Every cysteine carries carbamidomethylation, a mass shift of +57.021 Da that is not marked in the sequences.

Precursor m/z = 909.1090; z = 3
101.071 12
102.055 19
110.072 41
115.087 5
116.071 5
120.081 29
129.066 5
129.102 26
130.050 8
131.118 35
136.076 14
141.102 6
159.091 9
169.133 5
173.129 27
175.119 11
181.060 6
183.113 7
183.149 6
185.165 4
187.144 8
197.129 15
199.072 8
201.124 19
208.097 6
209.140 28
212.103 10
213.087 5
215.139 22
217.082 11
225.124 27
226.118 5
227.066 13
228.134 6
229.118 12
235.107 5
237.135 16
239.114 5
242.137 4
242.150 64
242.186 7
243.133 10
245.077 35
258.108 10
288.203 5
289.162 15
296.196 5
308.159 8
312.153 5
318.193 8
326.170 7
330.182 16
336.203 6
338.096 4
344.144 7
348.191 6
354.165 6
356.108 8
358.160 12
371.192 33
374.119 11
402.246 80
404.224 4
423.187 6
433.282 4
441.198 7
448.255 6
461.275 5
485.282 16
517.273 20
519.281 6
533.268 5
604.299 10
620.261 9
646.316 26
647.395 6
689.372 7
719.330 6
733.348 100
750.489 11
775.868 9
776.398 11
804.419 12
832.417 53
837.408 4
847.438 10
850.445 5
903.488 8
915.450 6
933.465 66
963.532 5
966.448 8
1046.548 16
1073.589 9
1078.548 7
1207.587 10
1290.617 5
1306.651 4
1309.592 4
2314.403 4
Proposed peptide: LQELQTHLDEVEDELTVSEDNRL [0.99]
PTMs: none; Error: -1.4 ppm; Backbone bonds with an ion: 16 of 22; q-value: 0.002; Precursor neutral mass: 2724.305 Da; Peptide ends: one end was not made by the enzyme; Residues whose order the peaks leave open: L1-Q2, L4-H7, V11-E12, R22-L23
Marked peaks:
mz,ion
733.348,y6
402.246,y3
933.465,y8
242.150,b2
832.417,y7
110.072,imm. H
245.077,internal DE
371.192,b3
225.124,b2-NH3
173.129,internal TV-CO
646.316,y5
215.139,internal LT
517.273,y4
201.124,internal TV
102.055,imm. E
1046.548,y9
197.129,internal LT-H2O
227.066,internal DE-H2O
101.071,imm. Q
358.160,internal LDE
229.118,internal LD
217.082,internal SE
374.119,internal EDE
243.133,internal EL
258.108,internal QE
604.299,b10 2+
1207.587,b10
775.868,b13 2+
199.072,internal SE-H2O
356.108,internal EDE-H2O
187.144,internal LT-CO
183.113,internal TV-H2O
344.144,internal DEV
1078.548,b9
354.165,b3-NH3
915.450,y8-H2O
239.114,internal TH
850.445,b7
1290.617,y11
963.532,b8
288.203,y2

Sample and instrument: Taxon: Macrostomum lignano. Digestion of the proteins employed trypsin. Data were collected with HCD fragmentation on Q Exactive.